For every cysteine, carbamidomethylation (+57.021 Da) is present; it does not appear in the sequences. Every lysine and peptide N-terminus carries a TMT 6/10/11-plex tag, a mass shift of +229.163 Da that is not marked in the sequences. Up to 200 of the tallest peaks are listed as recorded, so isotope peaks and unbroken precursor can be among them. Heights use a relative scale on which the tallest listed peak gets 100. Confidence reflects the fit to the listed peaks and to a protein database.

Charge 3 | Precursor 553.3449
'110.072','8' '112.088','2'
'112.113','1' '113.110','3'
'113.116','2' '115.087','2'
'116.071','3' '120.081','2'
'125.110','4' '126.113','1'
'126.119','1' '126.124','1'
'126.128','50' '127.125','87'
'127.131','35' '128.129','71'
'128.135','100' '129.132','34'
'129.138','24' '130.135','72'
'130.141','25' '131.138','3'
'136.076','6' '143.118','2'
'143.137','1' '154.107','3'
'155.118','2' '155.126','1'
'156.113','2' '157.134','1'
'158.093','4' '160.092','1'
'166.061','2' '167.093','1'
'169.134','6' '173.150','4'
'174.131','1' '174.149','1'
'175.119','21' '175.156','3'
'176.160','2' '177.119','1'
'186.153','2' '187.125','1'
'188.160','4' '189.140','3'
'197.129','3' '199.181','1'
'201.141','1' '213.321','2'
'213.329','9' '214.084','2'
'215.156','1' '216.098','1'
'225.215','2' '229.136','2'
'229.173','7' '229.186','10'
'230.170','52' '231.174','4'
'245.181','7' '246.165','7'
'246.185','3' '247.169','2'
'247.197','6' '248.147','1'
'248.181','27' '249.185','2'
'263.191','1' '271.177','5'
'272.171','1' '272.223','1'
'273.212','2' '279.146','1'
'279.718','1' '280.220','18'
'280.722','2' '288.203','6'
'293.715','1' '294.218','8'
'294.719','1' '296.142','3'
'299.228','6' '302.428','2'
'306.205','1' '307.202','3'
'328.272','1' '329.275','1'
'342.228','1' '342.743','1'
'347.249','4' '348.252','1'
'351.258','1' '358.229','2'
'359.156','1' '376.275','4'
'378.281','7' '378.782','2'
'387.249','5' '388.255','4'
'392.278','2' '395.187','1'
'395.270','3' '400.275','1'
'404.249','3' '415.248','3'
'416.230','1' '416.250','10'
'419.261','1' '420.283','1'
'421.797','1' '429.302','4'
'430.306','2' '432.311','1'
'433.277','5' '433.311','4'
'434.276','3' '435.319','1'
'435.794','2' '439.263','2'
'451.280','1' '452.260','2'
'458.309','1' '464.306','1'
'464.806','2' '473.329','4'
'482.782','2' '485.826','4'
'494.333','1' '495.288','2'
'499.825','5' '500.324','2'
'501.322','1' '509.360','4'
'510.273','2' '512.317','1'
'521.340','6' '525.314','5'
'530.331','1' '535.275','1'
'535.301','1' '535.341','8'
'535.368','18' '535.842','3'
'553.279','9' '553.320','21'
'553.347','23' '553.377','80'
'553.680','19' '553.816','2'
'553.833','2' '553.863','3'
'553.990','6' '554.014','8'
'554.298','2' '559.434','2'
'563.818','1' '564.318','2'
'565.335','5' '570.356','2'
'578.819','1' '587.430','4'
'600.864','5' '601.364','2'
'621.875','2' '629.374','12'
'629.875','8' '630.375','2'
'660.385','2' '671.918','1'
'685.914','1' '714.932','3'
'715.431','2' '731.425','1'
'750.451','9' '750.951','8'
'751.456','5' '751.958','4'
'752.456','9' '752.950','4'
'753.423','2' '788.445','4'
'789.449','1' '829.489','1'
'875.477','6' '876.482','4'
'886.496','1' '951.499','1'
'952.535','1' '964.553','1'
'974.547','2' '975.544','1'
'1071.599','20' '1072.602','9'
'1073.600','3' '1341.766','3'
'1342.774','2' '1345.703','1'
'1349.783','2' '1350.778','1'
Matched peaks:
175.119	y1 +R
288.203	y2 +I
458.309	y4 +GL
660.385	y6 +AM
731.425	y7 +A
788.445	y8 +G
875.477	y9 +S
974.547	y10 +V
1071.599	y11 +P
587.430	b1 +K
294.218	b1^2
342.743	b2^2 +P
392.278	b3^2 +V
435.794	b4^2 +S
464.306	b5^2 +G
499.825	b6^2 +A
535.341	b7^2 +A
600.864	b8^2 +M
629.374	b9^2 +G
685.914	b10^2 +L
158.093	y1-NH3
271.177	y2-NH3
559.434	a1
553.347	prec^3
216.098	int. SGA
112.088	R-NH3 immonium
230.170	whole tag
126.119	tag reporter
126.124	tag reporter
126.128	tag reporter
127.125	tag reporter
127.131	tag reporter
128.129	tag reporter
128.135	tag reporter
129.132	tag reporter
129.138	tag reporter
130.135	tag reporter
130.141	tag reporter
131.138	tag reporter
231.174	whole tag isotope
294.719	b1^2 isotope
500.324	b6^2 isotope
535.842	b7^2 isotope
553.680	prec^3 isotope
601.364	b8^2 isotope
629.875	b9^2 isotope
630.375	b9^2 2nd isotope
789.449	y8 isotope
876.482	y9 isotope
975.544	y10 isotope
1072.602	y11 isotope
1073.600	y11 2nd isotope
What it could be:
  KPVSGAAMGLIR: 0.99
Modified residues: only the fixed ones
Elemental formula: C68[13C]8H134N18[15N]2O18S
Precursor mass error: +0.8 ppm
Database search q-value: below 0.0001
Order not fixed by the main ion series: none

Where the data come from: Source organism: Synechococcus elongatus PCC 7942 = FACHB-805. Recorded for this sample: strain: PCC 7942; method: TMT labelling, nanoLC-MS/MS Q Exactive HF-X, HCD DDA; mixed conditions: uninduced, 2 h induced, 4 h induced degron system (3 replicates each). For digestion, trypsin was used.